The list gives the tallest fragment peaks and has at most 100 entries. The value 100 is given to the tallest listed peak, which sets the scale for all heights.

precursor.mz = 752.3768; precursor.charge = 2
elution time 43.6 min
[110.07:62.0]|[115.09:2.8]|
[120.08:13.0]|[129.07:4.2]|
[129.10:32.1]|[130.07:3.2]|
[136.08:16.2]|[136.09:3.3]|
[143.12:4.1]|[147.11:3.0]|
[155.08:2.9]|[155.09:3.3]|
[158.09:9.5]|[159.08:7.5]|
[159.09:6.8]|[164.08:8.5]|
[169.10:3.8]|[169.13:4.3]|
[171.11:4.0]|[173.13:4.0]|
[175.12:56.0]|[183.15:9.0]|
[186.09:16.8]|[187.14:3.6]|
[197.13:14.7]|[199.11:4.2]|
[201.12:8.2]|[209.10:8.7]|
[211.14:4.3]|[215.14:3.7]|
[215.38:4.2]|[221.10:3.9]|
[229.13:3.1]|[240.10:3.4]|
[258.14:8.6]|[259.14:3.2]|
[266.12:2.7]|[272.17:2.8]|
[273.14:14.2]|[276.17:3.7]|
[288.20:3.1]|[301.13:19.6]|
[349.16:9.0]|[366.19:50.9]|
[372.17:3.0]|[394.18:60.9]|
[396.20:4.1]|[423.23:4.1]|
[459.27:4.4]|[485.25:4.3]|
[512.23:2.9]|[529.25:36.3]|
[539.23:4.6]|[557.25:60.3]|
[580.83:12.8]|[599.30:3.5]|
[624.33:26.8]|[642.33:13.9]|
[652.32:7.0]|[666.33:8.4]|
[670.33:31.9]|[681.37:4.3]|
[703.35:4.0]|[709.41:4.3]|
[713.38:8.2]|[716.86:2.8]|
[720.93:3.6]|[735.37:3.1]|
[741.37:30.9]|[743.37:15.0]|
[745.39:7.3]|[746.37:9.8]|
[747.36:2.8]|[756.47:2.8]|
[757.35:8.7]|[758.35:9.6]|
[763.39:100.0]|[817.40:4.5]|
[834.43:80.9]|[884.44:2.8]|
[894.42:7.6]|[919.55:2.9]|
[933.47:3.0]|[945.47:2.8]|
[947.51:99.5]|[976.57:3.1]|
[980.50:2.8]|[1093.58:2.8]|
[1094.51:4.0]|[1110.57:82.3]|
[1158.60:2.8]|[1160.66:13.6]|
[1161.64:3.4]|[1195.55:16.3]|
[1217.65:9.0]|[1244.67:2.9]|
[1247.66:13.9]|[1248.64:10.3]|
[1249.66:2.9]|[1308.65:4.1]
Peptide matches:
#1 AGGAHYLAPGWFTR: 99%
Modifications: none | Chemical formula: C71H98N20O17 | Monoisotopic mass: 1502.7419 Da | Mass error: -1.9 ppm | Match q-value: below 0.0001 | Protein match: Deazaflavin-dependent nitroreductase (FRAAL5133, Q0RFH0) | Residues: 12-25 | Organism: Frankia alni | Order taken from the database: G10-W11
Peak assignments: imm. H 110.07 | imm. F 120.08 | b2 129.07 | imm. Y 136.08 | int(PG) 155.08 | a3 158.09 | imm. W 159.09 | int(AP) 169.10 | y1 175.12 | b3 186.09 | int(AH) 209.10 | y2-NH3 259.14 | int(GAH) 266.12 | int(HY-CO) 273.14 | y2 276.17 | int(HY) 301.13 | a5 366.19 | int(AHY) 372.17 | b5 394.18 | y3 423.23 | int(AHYL) 485.25 | a6 529.25 | b6-H2O 539.23 | b6 557.25 | y10++ 624.33 | a7 642.33 | b7-H2O 652.32 | y5 666.33 | b7 670.33 | a8 713.38 | y13++ 716.86 | b8 741.37 | prec-H2O++ 743.37 | y6-H2O 745.39 | y6-NH3 746.37 | y6 763.39 | y7-NH3 817.40 | y7 834.43 | y8 947.51 | y9 1110.57

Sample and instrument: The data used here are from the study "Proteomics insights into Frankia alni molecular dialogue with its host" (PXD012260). Species sampled: Frankia alni ACN14a. Sample details: strain: ACN14a. Cleaved with trypsin. The mass spectrometer was Q Exactive.